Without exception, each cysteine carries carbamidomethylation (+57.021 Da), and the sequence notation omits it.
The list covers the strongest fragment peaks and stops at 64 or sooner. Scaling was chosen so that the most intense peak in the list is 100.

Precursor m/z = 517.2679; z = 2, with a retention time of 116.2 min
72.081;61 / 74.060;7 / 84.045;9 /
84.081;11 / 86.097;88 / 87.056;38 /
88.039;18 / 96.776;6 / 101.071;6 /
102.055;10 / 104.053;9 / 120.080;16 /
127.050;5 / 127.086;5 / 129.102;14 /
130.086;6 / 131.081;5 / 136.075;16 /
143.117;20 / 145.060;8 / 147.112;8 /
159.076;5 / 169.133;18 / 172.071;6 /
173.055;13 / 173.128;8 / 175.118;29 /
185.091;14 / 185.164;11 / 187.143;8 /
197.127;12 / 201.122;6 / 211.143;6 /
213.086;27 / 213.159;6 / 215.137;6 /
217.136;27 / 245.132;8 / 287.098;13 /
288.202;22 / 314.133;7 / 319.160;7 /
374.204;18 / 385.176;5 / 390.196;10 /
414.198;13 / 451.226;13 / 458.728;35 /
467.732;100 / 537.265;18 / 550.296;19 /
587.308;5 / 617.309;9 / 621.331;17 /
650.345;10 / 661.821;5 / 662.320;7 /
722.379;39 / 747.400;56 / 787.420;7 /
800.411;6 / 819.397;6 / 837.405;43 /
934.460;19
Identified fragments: {"y1": 175.118, "y3": 451.226, "y4": 550.296, "y5": 621.331, "y6": 722.379, "y7": 837.405, "y8": 934.460, "y8²⁺": 467.732, "b2": 197.127, "y7-H2O": 819.397, "y8-H2O²⁺": 458.728, "a2": 169.133, "internal PDT": 314.133, "Imm-V": 72.081, "Imm-T": 74.060, "Imm-E-H2O": 84.045, "Imm-D": 88.039, "Imm-E": 102.055, "Imm-F": 120.080}
Matches:
#1 VPDTAVFER 99%
PTMs: none; Calculated mass: 1032.5240 Da; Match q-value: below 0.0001; Residues the ladder does not order: F7-E8

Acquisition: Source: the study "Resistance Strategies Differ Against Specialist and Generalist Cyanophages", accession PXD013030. Sample details: organism: Synechococcus; treatment: cyanophage infection. The peptides come from proteins digested with trypsin. Acquisition details: instrument Q Exactive, fragmentation HCD.